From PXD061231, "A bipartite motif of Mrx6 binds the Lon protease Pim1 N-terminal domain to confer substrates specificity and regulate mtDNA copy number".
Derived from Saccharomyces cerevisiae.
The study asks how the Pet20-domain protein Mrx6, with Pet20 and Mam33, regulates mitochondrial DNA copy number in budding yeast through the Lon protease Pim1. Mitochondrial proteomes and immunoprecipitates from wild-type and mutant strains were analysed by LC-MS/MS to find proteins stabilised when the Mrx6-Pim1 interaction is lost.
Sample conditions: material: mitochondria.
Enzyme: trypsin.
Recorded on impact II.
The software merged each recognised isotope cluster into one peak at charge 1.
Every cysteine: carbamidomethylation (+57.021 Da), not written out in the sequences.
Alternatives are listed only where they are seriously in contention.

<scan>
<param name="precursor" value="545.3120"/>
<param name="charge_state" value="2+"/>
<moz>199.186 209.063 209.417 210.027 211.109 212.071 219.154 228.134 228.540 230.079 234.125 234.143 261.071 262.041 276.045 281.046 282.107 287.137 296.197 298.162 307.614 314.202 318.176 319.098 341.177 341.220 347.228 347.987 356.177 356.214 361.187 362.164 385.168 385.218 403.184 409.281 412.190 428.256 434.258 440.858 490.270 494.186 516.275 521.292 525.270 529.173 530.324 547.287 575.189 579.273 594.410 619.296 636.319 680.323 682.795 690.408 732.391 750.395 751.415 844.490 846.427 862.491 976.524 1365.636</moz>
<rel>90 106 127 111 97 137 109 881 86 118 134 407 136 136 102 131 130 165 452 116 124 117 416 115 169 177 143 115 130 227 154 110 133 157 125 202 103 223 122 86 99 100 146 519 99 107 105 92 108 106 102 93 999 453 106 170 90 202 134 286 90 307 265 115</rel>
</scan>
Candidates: {"LNIIDSSISK": "very strong, 99%"}
Modified residues: none
Molecular formula: C47H84N12O17
Calculated monoisotopic mass: 1088.6077 Da
Bond coverage: 8 of 9
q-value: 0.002
From protein: Putative mitochondrial translation system component PET127 (PET127, P32606)
Protein positions: 286-295
Organism: Saccharomyces cerevisiae
Fragment annotation: [(211.109, "b2-NH3"), (228.134, "b2"), (234.143, "y2"), (341.220, "b3"), (347.228, "y3"), (403.184, "internal IDSS"), (434.258, "y4"), (521.292, "y5"), (619.296, "y6-NH3"), (636.319, "y6"), (732.391, "y7-NH3"), (844.490, "y8-H2O"), (862.491, "y8"), (976.524, "y9")]